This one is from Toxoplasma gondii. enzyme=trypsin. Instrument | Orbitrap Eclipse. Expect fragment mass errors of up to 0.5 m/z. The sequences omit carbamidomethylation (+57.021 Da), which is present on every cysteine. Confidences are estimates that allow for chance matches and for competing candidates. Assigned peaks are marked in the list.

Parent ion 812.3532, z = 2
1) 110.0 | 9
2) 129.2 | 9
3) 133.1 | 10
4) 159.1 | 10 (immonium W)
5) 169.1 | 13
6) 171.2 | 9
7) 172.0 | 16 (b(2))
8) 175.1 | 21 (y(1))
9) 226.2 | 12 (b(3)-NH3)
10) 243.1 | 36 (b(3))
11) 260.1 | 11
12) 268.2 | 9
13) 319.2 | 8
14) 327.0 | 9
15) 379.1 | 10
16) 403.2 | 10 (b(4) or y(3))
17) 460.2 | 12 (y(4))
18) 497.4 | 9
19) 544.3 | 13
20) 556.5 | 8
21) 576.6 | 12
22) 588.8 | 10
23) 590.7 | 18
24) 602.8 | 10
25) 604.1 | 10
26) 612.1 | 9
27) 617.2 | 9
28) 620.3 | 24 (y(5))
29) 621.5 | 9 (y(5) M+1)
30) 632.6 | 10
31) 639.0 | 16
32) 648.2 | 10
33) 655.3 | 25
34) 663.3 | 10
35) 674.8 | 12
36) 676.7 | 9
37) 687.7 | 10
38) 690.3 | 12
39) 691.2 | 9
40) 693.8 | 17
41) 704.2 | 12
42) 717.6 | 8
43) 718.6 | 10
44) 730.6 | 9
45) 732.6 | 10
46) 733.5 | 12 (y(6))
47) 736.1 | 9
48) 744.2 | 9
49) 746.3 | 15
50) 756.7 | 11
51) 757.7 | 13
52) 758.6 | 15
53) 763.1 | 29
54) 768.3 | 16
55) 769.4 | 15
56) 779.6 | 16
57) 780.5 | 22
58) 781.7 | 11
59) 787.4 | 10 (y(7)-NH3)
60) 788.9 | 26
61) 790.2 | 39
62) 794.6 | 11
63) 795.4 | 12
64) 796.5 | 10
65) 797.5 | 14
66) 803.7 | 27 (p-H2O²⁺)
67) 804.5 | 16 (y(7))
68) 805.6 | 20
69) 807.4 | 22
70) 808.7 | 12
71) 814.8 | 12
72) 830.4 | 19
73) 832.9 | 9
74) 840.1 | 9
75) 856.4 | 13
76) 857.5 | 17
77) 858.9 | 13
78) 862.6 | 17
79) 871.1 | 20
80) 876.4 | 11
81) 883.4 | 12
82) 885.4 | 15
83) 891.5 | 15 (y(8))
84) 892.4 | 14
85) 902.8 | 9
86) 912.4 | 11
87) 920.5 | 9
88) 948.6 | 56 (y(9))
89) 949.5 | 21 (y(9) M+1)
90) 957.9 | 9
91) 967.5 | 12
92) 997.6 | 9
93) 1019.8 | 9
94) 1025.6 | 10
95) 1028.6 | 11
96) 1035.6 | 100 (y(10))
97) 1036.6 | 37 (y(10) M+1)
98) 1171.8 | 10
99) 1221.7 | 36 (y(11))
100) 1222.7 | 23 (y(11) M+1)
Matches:
1. GNACWSGSALCGIDR (99%)
Mods: only the fixed ones
Calculated monoisotopic mass: 1622.6930 Da
Bonds covered: 11 of 14
From protein: Uncharacterized protein (TGME49_214880, S8GDJ8)
Location: 739-753
Order taken from the database: G1-N2, G12-D14